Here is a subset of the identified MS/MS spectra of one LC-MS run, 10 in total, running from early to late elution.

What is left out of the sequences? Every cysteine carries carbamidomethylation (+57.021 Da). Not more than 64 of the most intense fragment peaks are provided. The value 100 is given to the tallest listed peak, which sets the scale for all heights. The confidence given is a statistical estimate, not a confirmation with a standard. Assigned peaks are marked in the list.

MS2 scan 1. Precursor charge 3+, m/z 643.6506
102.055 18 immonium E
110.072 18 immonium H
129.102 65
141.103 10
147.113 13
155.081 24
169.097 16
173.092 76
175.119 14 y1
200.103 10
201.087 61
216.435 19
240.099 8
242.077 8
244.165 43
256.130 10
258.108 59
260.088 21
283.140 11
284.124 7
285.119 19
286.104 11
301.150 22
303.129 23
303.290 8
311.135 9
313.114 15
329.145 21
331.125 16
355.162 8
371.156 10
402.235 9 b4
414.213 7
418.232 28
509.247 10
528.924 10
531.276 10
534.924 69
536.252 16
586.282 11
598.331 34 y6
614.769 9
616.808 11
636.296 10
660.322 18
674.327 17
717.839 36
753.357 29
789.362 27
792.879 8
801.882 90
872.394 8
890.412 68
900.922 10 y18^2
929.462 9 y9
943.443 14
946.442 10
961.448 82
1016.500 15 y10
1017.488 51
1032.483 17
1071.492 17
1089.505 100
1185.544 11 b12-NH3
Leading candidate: KSVSSASEHSTTEPSPAAR
Match confidence: probable
Formula: C78H129N25O32
Theoretical neutral mass: 1927.9235 Da
Precursor error: +3.3 ppm
Matched intensity: 9%
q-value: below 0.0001
Precursor neutral mass: 1927.930 Da

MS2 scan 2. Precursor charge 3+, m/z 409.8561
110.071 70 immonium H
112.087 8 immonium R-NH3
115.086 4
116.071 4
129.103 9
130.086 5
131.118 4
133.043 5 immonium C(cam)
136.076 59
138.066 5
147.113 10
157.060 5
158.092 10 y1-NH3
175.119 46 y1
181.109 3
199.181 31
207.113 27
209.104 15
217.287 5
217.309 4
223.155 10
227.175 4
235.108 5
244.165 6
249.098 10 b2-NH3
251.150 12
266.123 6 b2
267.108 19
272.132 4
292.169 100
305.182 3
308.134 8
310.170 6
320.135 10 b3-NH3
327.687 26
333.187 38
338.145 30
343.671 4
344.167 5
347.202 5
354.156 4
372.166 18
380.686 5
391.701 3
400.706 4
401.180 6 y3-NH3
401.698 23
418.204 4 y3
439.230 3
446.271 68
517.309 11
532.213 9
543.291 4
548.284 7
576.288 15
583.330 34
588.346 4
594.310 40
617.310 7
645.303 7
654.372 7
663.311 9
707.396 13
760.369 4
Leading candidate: HQAECALNER
Match confidence: probable
Formula: C48H78N18O18S
Theoretical neutral mass: 1226.5462 Da
Precursor error: +0.2 ppm
Matched intensity: 18%
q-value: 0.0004
Precursor neutral mass: 1226.546 Da

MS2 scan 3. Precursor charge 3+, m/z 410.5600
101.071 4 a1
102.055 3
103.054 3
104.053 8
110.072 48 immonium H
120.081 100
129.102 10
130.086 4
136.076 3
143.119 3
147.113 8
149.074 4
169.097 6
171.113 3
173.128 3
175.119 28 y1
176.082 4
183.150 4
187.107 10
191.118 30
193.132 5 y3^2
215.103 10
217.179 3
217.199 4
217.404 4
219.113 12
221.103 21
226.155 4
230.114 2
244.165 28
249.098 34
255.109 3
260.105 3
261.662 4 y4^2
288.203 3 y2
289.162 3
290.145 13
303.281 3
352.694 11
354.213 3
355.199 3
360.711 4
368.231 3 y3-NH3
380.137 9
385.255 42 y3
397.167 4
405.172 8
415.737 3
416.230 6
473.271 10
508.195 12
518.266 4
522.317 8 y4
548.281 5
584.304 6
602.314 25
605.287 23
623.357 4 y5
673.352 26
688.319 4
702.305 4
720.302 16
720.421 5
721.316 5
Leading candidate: QQHGRTHPLR
Match confidence: probable
Formula: C51H84N22O14
Theoretical neutral mass: 1228.6537 Da
Precursor error: +3.6 ppm
Matched intensity: 21%
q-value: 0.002
Precursor neutral mass: 1228.658 Da

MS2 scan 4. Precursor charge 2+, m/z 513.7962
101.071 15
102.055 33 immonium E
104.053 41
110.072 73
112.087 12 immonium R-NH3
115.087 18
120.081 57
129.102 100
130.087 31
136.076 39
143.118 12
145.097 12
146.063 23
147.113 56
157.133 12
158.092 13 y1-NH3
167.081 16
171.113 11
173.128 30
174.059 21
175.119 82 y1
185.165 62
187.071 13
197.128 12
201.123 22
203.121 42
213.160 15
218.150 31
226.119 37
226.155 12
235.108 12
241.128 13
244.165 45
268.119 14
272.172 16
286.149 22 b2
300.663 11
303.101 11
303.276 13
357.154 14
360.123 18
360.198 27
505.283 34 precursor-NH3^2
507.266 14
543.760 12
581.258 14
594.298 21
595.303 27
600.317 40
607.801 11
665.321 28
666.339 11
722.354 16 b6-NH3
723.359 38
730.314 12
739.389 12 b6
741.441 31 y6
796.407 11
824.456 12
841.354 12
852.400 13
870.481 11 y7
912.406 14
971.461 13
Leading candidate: REPWIGLR
Match confidence: probable
Formula: C47H75N15O11
Theoretical neutral mass: 1025.5770 Da
Precursor error: +0.8 ppm
Matched intensity: 17%
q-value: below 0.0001
Precursor neutral mass: 1025.578 Da

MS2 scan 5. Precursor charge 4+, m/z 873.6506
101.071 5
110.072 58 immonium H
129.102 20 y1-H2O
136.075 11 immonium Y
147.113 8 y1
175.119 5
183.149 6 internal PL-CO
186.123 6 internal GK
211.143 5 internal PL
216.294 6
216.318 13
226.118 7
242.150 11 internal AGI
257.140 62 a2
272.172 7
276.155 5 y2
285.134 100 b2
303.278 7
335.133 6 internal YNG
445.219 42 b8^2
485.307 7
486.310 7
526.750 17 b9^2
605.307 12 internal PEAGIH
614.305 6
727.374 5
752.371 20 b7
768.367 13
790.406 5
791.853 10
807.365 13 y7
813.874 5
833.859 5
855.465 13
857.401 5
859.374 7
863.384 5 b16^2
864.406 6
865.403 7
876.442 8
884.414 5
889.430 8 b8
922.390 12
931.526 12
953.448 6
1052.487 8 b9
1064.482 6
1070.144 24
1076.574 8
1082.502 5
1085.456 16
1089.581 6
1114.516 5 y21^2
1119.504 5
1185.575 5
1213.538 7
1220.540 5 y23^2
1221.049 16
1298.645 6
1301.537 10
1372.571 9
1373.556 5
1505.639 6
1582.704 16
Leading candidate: HFPEAGIHYPDSTTGDGKPLATDYNGNCSLEK
Match confidence: probable
Formula: C151H223N41O53S
Theoretical neutral mass: 3490.5736 Da
Precursor error: -0.1 ppm
Matched intensity: 56%
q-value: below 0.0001
Precursor neutral mass: 3490.573 Da

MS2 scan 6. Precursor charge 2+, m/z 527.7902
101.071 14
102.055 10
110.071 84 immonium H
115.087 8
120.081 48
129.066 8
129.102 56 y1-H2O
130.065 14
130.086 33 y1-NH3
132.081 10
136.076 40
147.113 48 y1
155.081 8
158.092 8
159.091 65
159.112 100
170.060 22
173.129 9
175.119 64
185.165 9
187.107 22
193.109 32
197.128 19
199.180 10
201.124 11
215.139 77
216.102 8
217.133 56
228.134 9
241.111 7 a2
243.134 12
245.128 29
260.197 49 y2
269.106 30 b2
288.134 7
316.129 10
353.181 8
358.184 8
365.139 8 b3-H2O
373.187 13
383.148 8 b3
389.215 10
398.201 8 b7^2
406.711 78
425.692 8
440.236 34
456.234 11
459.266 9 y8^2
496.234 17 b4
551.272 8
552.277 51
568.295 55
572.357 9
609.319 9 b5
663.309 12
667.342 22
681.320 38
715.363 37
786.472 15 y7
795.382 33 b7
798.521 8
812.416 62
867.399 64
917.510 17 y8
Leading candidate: HMNLLADLK
Match confidence: confident
Formula: C46H79N13O13S
Theoretical neutral mass: 1053.5641 Da
Precursor error: +1.7 ppm
Matched intensity: 25%
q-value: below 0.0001
Precursor neutral mass: 1053.566 Da

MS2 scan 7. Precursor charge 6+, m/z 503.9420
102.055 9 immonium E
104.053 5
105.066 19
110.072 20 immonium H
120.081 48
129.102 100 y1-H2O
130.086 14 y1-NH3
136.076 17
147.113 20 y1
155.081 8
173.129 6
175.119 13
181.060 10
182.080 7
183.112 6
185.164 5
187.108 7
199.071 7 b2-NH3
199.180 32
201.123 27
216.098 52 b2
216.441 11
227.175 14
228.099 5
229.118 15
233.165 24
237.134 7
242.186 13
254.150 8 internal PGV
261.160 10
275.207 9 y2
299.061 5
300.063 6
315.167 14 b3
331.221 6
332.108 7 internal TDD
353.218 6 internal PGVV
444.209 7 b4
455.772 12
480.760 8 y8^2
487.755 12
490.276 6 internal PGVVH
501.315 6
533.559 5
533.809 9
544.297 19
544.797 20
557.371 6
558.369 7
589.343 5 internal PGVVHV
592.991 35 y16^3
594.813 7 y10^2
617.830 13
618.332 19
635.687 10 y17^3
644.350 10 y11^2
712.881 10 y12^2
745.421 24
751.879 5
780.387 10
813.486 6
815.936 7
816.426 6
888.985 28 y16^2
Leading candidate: SQVETDDLILKPGVVHVIDVDRGEEKK
Match confidence: probable
Formula: C131H220N36O45
Theoretical neutral mass: 3017.6033 Da
Precursor error: +1.7 ppm
Matched intensity: 43%
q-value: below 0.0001
Precursor neutral mass: 3017.608 Da

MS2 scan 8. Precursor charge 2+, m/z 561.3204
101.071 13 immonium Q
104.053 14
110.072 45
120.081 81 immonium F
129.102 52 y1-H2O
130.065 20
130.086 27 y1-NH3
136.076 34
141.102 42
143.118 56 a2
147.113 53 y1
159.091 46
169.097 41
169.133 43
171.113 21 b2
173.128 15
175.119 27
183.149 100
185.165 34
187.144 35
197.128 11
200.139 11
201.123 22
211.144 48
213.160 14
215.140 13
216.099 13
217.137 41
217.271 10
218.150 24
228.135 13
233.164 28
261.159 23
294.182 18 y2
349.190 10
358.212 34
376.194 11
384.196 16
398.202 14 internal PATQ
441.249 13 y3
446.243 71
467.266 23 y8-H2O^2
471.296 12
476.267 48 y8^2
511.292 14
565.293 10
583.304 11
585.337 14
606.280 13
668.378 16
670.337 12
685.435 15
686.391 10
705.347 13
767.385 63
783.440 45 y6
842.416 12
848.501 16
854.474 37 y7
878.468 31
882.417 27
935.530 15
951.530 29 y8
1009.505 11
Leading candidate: AVPATQIFFK
Match confidence: confident
Formula: C55H84N12O13
Theoretical neutral mass: 1120.6281 Da
Precursor error: -1.6 ppm
Matched intensity: 30%
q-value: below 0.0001
Precursor neutral mass: 1120.626 Da

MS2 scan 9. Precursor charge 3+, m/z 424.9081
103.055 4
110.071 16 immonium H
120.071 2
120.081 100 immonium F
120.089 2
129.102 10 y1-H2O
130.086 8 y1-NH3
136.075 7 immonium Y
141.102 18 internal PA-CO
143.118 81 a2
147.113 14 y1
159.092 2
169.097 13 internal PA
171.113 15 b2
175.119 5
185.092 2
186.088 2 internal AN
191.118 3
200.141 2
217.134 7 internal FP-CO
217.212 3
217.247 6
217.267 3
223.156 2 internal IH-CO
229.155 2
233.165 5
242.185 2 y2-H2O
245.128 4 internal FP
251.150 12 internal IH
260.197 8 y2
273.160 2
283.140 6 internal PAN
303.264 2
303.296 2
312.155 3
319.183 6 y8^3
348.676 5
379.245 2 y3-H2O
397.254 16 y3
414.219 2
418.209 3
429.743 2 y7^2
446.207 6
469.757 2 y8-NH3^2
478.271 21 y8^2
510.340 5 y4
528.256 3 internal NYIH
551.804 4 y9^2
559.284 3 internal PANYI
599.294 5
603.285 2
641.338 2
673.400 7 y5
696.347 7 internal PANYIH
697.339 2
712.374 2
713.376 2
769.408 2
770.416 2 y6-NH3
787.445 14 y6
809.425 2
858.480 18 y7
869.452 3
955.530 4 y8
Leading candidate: GIFPANYIHLK
Match confidence: confident
Formula: C62H93N15O14
Theoretical neutral mass: 1271.7026 Da
Precursor error: -0.1 ppm
Matched intensity: 83%
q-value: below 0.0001
Precursor neutral mass: 1271.702 Da

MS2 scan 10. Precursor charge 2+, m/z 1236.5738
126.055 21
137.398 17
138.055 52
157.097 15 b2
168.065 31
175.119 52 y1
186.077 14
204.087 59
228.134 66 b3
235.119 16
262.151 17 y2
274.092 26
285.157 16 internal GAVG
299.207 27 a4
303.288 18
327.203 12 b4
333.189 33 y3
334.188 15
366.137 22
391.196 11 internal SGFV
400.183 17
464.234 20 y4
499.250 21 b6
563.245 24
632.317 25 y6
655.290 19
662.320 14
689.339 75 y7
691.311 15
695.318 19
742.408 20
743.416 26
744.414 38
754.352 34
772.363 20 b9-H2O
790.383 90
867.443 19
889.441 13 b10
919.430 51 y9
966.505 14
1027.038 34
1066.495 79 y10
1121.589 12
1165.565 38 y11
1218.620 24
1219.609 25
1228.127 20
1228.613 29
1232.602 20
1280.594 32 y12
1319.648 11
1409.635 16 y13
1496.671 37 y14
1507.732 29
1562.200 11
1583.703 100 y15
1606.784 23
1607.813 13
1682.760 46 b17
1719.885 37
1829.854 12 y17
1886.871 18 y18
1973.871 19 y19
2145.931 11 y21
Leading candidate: VGAVGDSGFVSSEDVFETGPAMASR
Match confidence: confident
Formula: C105H162N28O39S
Theoretical neutral mass: 2471.1275 Da
Precursor error: +2.3 ppm
Matched intensity: 49%
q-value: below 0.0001
Precursor neutral mass: 2471.133 Da

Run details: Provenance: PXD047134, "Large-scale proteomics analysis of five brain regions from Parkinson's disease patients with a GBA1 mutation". The sample comes from Homo sapiens. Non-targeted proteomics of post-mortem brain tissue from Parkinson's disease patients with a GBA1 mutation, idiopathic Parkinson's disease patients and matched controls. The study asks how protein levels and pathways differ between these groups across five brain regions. Experimental condition: material: brain tissue; clinical group: idiopathic Parkinson's disease. Proteolysis: trypsin. The instrument was Q Exactive HF, and the fragmentation method was HCD.